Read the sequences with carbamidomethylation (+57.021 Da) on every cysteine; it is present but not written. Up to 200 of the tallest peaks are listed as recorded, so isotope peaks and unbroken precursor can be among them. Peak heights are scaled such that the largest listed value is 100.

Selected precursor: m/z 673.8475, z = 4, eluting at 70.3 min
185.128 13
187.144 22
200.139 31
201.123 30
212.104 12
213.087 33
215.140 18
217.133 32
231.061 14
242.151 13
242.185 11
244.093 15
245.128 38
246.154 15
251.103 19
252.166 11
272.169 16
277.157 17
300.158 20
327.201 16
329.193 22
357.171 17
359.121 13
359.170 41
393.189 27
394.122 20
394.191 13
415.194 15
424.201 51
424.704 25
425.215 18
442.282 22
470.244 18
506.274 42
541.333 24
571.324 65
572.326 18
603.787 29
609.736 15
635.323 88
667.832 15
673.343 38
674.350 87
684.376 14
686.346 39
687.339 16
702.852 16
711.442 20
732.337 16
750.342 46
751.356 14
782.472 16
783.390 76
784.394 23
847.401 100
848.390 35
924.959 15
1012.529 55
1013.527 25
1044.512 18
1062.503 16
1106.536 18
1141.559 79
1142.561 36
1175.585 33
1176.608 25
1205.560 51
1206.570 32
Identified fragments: 246.154 is y2; 393.189 is y3; 506.274 is y4; 635.323 is y5; 750.342 is y6; 847.401 is y7; 424.201 is y7^2; 1205.560 is y10; 702.852 is y12^2; 242.185 is b2; 541.333 is b5; 711.442 is b7; 782.472 is b8; 1012.529 is b10; 1175.585 is b11; 329.193 is y3-64; 245.128 is y4-17^2; 686.346 is y6-64; 732.337 is y6-18; 415.194 is y7-18^2; 1044.512 is y9-64; 1141.559 is y10-64; 242.151 is int(LGA); 244.093 is int(GAD); 359.121 is int(GADD); 359.170 is int(PFN); 394.122 is int(DDY); 394.191 is y3 M+1; 424.704 is y7^2 M+1; 1013.527 is b10 M+1; 1142.561 is y10-64 M+1; 1206.570 is y10 M+1
Candidates: {"IKGLELGADDYLAKPFNPDELM[+15.9949]AR": "99%"}
Molecular formula: C120H190N30O38S | Precursor error: +1.1 ppm | Explained intensity: 54% | Bond coverage: 14 of 23 | Measured neutral mass: 2691.361 Da

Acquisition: The proteins had been digested by trypsin. Setup: Q Exactive, HCD.